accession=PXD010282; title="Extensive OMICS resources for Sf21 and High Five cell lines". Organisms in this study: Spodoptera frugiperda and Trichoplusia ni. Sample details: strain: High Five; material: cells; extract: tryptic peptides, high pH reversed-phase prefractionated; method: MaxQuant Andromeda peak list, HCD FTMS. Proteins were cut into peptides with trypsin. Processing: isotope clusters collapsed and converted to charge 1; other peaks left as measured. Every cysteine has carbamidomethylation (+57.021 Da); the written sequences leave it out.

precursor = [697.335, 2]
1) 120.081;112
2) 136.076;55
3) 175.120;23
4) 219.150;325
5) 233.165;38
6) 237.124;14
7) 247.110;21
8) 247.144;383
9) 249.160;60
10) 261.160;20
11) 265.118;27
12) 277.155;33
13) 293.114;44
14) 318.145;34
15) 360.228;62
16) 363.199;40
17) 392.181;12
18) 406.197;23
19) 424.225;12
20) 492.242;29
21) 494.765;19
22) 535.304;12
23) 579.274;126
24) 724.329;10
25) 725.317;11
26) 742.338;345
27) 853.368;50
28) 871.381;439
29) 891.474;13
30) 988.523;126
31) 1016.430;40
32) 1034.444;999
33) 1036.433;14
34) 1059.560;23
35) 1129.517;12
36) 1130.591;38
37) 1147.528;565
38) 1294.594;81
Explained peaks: 175.120 (y1); 363.199 (y3); 492.242 (y4); 579.274 (y5); 742.338 (y6); 871.381 (y7); 1034.444 (y8); 1147.528 (y9); 1294.594 (y10); 247.144 (b2); 360.228 (b3); 724.329 (y6-H2O); 725.317 (y6-NH3); 853.368 (y7-H2O); 1016.430 (y8-H2O); 1129.517 (y9-H2O); 219.150 (a2); 233.165 (int. FI-CO); 249.160 (int. IY-CO); 261.160 (int. FI); 265.118 (int. YE-CO); 277.155 (int. IY); 293.114 (int. YE); 406.197 (int. IYE); 424.225 (int. FIY); 120.081 (F immonium); 136.076 (Y immonium)
Peptide candidates:
1) VFIYEYSETSR (99%)
Elemental formula: C64H92N14O21
Calculated monoisotopic mass: 1392.6561 Da
Matched intensity: 92%
Bond coverage: 9 of 10
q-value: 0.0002
Source protein: Nucleoporin SEH1 (LOC113505304, A0A7E5WSG7)
Organism: Trichoplusia ni
Measured neutral mass: 1392.655 Da